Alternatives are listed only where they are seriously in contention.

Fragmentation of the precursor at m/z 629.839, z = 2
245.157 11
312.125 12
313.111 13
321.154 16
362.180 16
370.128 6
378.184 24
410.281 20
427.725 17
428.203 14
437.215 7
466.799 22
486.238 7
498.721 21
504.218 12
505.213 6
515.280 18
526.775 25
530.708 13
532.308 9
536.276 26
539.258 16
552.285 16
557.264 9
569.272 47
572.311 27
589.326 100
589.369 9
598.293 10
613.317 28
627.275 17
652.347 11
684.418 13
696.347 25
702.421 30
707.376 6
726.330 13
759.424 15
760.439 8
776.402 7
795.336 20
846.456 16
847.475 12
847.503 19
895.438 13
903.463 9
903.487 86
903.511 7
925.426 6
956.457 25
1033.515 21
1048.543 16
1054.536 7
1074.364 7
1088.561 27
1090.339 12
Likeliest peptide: GIGQGSGIGQGSIK
Probability: 99%
Other candidates: n/a
Modifications: none; Calculated mass: 1257.6677 Da; Cleavages seen: 7 of 13; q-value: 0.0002; Observed mass: 1257.663 Da
Peak annotations: 515.280 is y5-NH3, 532.308 is y5, 536.276 is y12-NH3(2+), 539.258 is b7-H2O, 557.264 is b7, 572.311 is y6-NH3, 589.326 is y6, 652.347 is b8-H2O, 702.421 is y7, 759.424 is y8, 846.456 is y9, 895.438 is b11-NH3, 903.487 is y10, 1088.561 is y12

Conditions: The digest was prepared with trypsin. Data acquired on timsTOF Pro.